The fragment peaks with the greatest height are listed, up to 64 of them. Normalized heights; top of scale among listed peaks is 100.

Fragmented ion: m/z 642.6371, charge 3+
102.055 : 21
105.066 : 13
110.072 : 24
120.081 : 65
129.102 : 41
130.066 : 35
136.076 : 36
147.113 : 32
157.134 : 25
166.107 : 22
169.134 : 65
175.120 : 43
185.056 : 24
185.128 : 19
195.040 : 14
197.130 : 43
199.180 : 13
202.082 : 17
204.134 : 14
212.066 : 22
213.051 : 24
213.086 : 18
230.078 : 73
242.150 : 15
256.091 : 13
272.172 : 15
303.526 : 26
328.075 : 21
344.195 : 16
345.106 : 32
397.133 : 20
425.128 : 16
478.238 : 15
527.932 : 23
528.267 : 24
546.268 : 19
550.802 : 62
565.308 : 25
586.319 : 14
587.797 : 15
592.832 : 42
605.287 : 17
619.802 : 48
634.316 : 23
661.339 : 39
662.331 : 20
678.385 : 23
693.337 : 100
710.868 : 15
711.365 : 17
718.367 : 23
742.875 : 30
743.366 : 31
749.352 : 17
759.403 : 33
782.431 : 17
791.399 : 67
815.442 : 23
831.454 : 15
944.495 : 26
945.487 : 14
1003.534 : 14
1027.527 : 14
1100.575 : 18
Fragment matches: 693.337 = y10²⁺, 230.078 = b2, 791.399 = y12²⁺, 120.081 = immonium F, 169.134 = internal PV-CO, 619.802 = y9²⁺, 175.120 = y1, 197.130 = internal PV, 661.339 = y10-CH4SO²⁺, 136.076 = immonium Y, 759.403 = y12-CH4SO²⁺, 345.106 = b3, 742.875 = y11²⁺, 944.495 = y7, 565.308 = y4, 528.267 = y12³⁺ 13C, 213.051 = b2-NH3, 110.072 = immonium H, 678.385 = y5, 527.932 = y12³⁺, 815.442 = y6, 212.066 = b2-H2O, 102.055 = immonium E, 328.075 = b3-NH3, 546.268 = y8²⁺, 213.086 = internal DP, 711.365 = y11-CH4SO²⁺ 13C, 202.082 = a2, 344.195 = internal PVF, 425.128 = b4-NH3, 710.868 = y11-CH4SO²⁺, 1027.527 = y8-CH4SO
What it could be:
* DNDPVFFM[Oxidation]EHLNLYR 99%
Mods: oxidation on M8 | Molecular formula: C87H124N22O26S | Precursor mass error: +6.1 ppm | Cleavages seen: 11 of 14 | Precursor neutral mass: 1924.889 Da | Order not shown by the fragments: D1-N2, N12-Y14

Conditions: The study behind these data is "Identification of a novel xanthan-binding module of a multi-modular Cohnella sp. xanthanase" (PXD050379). The biological source of the sample is Cohnella sp. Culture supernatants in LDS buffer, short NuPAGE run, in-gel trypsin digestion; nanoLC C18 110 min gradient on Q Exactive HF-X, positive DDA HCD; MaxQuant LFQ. Experimental condition: strain: 56 VKM B-36720; genome: JAZDQE000000000; material: culture supernatant (secretome); extract: in-gel tryptic digest. Proteolytic enzyme: trypsin. Acquired with HCD fragmentation.